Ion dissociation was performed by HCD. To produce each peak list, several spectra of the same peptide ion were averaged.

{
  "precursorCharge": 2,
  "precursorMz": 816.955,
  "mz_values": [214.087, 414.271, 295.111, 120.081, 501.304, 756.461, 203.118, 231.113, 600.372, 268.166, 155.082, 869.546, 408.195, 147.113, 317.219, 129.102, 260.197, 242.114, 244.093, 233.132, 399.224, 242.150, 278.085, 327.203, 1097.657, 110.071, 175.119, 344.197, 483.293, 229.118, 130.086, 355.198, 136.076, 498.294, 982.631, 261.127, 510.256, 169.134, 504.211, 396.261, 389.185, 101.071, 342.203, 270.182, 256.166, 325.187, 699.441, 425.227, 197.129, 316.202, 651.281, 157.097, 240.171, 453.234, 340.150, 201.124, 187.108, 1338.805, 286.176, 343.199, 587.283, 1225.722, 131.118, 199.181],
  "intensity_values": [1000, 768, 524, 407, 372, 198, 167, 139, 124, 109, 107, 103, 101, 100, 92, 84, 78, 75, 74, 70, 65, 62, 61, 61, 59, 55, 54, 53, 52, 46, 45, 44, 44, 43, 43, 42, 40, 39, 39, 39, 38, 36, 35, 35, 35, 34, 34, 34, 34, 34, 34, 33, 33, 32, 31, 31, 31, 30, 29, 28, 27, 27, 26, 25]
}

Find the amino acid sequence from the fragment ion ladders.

The precursor's neutral mass is 1631.895 Da, given m/z 816.955 and charge 2+.

y ladder as read from the C-terminus, with water plus a proton (19.018) as the base:
y1 147.113: +128.095 = K
y2 260.197: +113.084 = L/I
y3 317.219: +57.022 = G
y4 414.271: +97.052 = P
y5 501.304: +87.033 = S
y6 600.372: +99.068 = V
y7 699.441: +99.069 = V
y8 756.461: +57.020 = G
y9 869.546: +113.085 = L/I
y10 982.631: +113.085 = L/I
y11 1097.657: +115.026 = D
y12 1225.722: +128.065 = Q
y13 1338.805: +113.083 = L/I
What is left from the last y ion to MH+: 294.10 = a gap, perhaps F + M(+15.99), or M + Y

b ions, from the N-terminus, starting at a proton (1.007):
b2 295.111: +294.104 = a gap, perhaps F + M(+15.99), or M + Y
b3 408.195: +113.084 = L/I
b5 651.281: +243.086 = a gap, perhaps D + Q, or E + N, or G + W

Combined: {294.104}LQDLLGVVSPGLK. These steps give only the mass of each gap. L stands for leucine or isoleucine, which have the same mass.

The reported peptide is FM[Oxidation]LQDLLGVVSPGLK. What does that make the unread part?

294.104: FM[Oxidation], 294.104 by calculation
Its calculated mass is 1631.896 Da, and the precursor gives 1631.895.

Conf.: 0.99
Interpreted peaks:
- immonium Q, 101.071
- immonium F, 120.081
- y1-H2O, 129.102
- y1-NH3, 130.086
- y1, 147.113
- internal PG, 155.082
- internal GV, 157.097
- internal VS, 187.108
- internal DL-CO, 201.124
- internal DL, 229.118
- b2-CH4SO, 231.113
- internal M[Oxidation]L-CO, 233.132
- internal SPG, 242.114
- internal LQ, 242.150
- internal QD, 244.093
- internal GVV, 256.166
- y2, 260.197
- internal M[Oxidation]L, 261.127
- internal PGL, 268.166
- internal LGV, 270.182
- internal VVS, 286.176
- b2, 295.111
- y3, 317.219
- internal DLL, 342.203
- internal GVVS, 343.199
- b3-CH4SO, 344.197
- internal SPGL, 355.198
- internal M[Oxidation]LQ, 389.185
- y4-H2O, 396.261
- internal DLLG, 399.224
- b3, 408.195
- y4, 414.271
- y5-H2O, 483.293
- y5, 501.304
- internal M[Oxidation]LQD, 504.211
- b5-CH4SO, 587.283
- y6, 600.372
- b5, 651.281
- y7, 699.441
- y8, 756.461
- y9, 869.546
- y10, 982.631
- y11, 1097.657
- y12, 1225.722
- y13, 1338.805